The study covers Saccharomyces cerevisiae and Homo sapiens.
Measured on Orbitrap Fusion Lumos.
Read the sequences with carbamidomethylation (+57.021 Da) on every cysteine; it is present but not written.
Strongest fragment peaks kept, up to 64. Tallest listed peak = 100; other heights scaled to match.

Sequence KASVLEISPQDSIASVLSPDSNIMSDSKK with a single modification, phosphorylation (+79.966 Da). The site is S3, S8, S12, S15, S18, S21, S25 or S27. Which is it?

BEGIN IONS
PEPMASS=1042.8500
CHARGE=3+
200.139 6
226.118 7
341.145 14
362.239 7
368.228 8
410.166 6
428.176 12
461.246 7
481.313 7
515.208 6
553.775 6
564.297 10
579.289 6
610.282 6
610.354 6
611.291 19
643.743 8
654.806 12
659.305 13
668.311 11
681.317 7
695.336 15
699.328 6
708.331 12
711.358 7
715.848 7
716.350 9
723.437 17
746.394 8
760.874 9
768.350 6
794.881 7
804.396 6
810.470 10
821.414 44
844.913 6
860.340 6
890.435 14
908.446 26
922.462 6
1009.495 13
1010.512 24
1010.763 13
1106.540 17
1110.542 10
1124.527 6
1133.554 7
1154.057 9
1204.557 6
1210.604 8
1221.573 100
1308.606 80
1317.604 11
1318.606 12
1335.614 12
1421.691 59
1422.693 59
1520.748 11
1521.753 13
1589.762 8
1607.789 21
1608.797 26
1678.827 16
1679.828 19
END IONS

The modification is on S3: KAS(ph)VLEISPQDSIASVLSPDSNIMSDSKK. A modification at S3 accounts for b5 at 579.289, b6 at 708.331 and b7 at 821.414, whereas one at S8 does not. Take b6 at 708.331, b7 at 821.414 and b8 at 908.446: this evidence fits S3 and not S12. S3 fits b7 at 821.414, b8 at 908.446 and y15 at 1607.789; the alternative, S15, fails to.

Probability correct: 0.99
Annotated peaks: {"200.14": "b2", "226.12": "PQ internal", "341.15": "PQD internal", "362.24": "y3", "368.23": "b4-H3PO4", "428.18": "SPQD internal", "481.31": "b5-H3PO4", "564.30": "y5", "579.29": "b5", "610.35": "b6-H3PO4", "611.29": "y11^2+", "654.81": "y12^2+", "659.31": "b12-H2O^2+", "668.31": "b12^2+", "695.34": "y6", "708.33": "b6", "715.85": "b13-H2O^2+", "716.35": "b13-H2O^2+ isotope", "723.44": "b7-H3PO4", "794.88": "b15-H2O^2+", "804.40": "y15^2+", "810.47": "b8-H3PO4", "821.41": "b7", "844.91": "b16-NH3^2+", "890.44": "b8-H2O", "908.45": "b8", "922.46": "y8", "1009.50": "y9", "1124.53": "y10", "1133.55": "b10", "1204.56": "y11-NH3", "1221.57": "y11", "1308.61": "y12", "1317.60": "b12-H2O", "1318.61": "b12-H2O isotope", "1335.61": "b12", "1421.69": "y13", "1422.69": "y13 isotope", "1520.75": "y14", "1521.75": "y14 isotope", "1607.79": "y15", "1608.80": "y15 isotope", "1678.83": "y16", "1679.83": "y16 isotope"}